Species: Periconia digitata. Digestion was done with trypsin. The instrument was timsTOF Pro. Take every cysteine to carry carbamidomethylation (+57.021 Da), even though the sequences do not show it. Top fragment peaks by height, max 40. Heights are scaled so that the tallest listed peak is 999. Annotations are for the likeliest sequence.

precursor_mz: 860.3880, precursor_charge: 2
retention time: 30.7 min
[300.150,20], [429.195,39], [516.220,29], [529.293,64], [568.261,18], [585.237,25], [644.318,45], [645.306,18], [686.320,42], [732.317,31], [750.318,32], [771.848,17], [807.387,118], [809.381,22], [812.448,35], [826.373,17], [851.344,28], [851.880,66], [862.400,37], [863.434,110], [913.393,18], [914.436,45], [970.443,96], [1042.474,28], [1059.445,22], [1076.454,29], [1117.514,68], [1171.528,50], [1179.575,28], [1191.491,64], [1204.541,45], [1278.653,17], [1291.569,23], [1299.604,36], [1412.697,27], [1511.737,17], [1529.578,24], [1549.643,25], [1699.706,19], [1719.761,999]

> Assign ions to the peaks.
300.150 b3
429.195 b4
516.220 b5
529.293 y5
585.237 b6-H2O
644.318 y6
732.317 b7-H2O
750.318 b7
807.387 y7
851.880 prec-NH3 2+
913.393 b8
970.443 y8
1076.454 b9
1117.514 y9
1191.491 b10
1204.541 y10
1291.569 y11
1549.643 y13
1719.761 prec

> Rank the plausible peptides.
- LGEESSFYYDPDLGK: 0.99

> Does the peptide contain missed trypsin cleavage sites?
No missed sites.

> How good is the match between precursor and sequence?
Calculation gives m/z 860.3910, hence an error of -3.5 ppm.

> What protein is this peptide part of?
Protein transport protein sec16 (PDIGIT_LOCUS4034, A0A9W4U7S9), residues 1634 to 1648.